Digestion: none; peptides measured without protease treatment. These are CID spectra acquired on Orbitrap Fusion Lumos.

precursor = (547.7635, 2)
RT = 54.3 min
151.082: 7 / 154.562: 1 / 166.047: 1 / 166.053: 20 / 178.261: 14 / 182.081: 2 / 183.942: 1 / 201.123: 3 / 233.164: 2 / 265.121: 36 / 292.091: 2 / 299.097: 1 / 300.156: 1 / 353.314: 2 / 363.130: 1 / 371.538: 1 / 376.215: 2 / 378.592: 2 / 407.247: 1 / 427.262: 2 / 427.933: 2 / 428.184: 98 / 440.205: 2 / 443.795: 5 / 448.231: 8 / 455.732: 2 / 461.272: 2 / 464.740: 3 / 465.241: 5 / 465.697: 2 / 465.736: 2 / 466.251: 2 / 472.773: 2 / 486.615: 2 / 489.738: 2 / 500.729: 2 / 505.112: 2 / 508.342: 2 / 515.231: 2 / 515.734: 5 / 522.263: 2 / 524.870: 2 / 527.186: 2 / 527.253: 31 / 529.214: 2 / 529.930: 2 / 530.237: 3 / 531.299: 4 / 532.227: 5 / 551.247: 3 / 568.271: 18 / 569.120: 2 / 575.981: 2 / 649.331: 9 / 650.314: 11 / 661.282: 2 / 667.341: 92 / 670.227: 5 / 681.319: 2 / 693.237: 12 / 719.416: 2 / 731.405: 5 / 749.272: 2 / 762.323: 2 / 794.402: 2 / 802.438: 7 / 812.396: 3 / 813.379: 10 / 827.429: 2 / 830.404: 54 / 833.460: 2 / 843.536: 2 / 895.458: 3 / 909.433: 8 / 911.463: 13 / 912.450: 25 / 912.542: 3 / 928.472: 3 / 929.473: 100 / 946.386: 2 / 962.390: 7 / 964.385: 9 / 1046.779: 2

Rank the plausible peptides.
QPDNIVYVM[+15.9949], probability 0.99

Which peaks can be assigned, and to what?
y1 = 166.05, y2-64 = 201.12, y2 = 265.12, y3 = 428.18, y4 = 527.25, b5-17 = 551.25, b5 = 568.27, b6-18 = 649.33, b6-17 = 650.31, b6 = 667.34, b7-18 = 812.40, b7-17 = 813.38, b7 = 830.40, b8-18 = 911.46, b8-17 = 912.45, b8 = 929.47
Probably mixed in: IADLERETF (2+, m/z 547.28): b3 = 300.16, y5 = 681.32, y6 = 794.40, b7 = 827.43, y7 = 909.43, b8 = 928.47